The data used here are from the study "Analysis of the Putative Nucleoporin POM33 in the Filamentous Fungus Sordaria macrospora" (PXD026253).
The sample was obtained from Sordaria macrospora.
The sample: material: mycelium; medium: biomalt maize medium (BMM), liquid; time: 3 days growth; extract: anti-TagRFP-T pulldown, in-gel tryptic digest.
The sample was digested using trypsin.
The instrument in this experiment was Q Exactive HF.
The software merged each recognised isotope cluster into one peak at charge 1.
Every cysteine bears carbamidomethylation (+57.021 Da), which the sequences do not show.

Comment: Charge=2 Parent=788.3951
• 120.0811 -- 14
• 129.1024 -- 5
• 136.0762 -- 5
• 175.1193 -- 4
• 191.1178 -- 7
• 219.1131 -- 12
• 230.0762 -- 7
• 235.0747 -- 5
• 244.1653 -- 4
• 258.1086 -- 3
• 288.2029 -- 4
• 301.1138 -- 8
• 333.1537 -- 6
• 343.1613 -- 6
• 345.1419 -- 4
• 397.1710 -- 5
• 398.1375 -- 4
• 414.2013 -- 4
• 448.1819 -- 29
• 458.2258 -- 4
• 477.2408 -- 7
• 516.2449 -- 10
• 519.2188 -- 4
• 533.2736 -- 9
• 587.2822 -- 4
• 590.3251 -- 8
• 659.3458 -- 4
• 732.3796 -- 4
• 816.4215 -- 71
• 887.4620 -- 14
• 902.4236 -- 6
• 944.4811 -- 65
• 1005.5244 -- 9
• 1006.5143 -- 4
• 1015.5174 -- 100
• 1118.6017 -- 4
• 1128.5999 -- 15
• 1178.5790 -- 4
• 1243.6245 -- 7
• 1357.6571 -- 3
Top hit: FANDIAGAPELGSTGR (almost certain)
Modified residues: none | Elemental formula: C67H106N20O24 | Precursor error: +4.3 ppm | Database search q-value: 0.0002 | From protein: NADH-ubiquinone oxidoreductase 78 kDa subunit, mitochondrial (SMACR_02450, A0A8S8ZSA0) | Residues: 191-206 | Organism: Sordaria macrospora | Order not fixed by the main ion series: F1-A2, P9-E10, G12-G15
Explained peaks: 1015.5174 y11; 816.4215 y8; 944.4811 y10; 448.1819 b4; 1128.5999 y12; 120.0811 immonium F; 887.4620 y9; 219.1131 b2; 301.1138 AND internal; 590.3251 y6; 191.1178 a2; 477.2408 y5; 1243.6245 y13; 230.0762 ND internal; 343.1613 NDI internal; 333.1537 b3; 175.1193 y1; 414.2013 ANDI internal; 1357.6571 y14